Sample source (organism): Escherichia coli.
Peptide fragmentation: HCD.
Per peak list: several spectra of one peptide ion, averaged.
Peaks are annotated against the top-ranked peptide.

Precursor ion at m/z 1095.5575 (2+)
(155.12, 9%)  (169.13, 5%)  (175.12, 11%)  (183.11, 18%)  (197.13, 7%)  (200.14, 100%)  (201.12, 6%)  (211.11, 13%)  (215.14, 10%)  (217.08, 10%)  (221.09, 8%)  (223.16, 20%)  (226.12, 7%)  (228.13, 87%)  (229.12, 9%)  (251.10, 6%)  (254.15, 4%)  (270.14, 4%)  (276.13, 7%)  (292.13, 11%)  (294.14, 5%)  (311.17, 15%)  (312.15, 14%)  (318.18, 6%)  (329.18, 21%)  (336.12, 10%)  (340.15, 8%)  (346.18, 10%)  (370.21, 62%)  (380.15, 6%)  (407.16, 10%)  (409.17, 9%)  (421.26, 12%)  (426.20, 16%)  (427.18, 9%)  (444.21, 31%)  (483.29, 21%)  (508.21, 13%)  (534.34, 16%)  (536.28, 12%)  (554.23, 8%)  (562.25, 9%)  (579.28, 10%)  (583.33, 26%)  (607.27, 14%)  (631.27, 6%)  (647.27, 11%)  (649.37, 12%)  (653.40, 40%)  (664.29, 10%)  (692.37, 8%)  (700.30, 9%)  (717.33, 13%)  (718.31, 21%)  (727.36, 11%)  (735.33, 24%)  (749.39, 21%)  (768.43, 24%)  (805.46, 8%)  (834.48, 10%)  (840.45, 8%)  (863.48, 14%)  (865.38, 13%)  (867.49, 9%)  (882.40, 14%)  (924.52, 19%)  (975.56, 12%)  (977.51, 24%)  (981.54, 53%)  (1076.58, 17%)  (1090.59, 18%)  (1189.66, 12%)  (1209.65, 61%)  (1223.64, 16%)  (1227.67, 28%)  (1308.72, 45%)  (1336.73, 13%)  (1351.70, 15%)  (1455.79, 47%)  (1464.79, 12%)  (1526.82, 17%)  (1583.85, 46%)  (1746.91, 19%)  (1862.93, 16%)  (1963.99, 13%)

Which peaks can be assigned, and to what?
200.14 is a2; 228.13 is b2; 370.21 is y3; 1209.65 is y12; 981.54 is y10; 1455.79 is y14; 1583.85 is y16; 1308.72 is y13; 653.40 is y6; 444.21 is b4; 768.43 is y7; 735.33 is b7; 329.18 is b3; 718.31 is b7-NH3; 483.29 is y4; 924.52 is y9; 1746.91 is y17; 1526.82 is y15; 426.20 is b4-H2O; 311.17 is b3-H2O; 312.15 is b3-NH3; 607.27 is b5; 882.40 is b8; 717.33 is b7-H2O; 211.11 is b2-NH3; 865.38 is b8-NH3; 421.26 is internal-GLLH; 292.13 is internal-YGA; 647.27 is b6-NH3; 336.12 is internal-DYG; 407.16 is internal-DYGA; 217.08 is internal-TD; 215.14 is y2-H2O; 664.29 is b6; 579.28 is a5; 427.18 is b4-NH3; 229.12 is internal-DL; 867.49 is y8; 221.09 is internal-YG; 276.13 is internal-GAF; 380.15 is internal-TDY; 318.18 is internal-AFV; 201.12 is internal-DL-CO

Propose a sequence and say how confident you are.
- NLTDYGAFVDLGGVDGLLHIT (confidence 99%)